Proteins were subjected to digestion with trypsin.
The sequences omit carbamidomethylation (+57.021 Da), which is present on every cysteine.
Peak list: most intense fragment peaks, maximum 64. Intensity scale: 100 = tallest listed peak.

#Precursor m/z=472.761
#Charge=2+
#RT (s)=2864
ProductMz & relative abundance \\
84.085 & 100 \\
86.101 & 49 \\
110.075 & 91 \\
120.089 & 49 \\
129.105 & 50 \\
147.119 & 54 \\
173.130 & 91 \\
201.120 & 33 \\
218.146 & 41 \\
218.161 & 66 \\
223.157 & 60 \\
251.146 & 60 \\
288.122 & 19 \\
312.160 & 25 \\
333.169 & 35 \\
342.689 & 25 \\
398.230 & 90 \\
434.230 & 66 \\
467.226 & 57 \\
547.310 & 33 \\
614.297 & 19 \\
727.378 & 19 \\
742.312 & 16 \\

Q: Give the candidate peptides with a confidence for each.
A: FIHITDAK
Confidence in the match: confident, 99%
Alternatives: n/a

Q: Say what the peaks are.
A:
129.105	y_1-H2O
201.120	y_2-NH3
218.146	y_2
288.122	int. TDA
333.169	y_3
342.689	y_6++
398.230	b_3
434.230	y_4
467.226	int. HITD
547.310	y_5
727.378	b_6

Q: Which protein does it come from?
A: Periplasmic protein (HGK51_02730, A0ABD7CCC4, Helicobacter pylori), residues 249 to 256; number of other genes with the same peptide: 38.

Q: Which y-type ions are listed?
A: y2, y3, y4, y5 and y6.

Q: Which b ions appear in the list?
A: b3 and b6.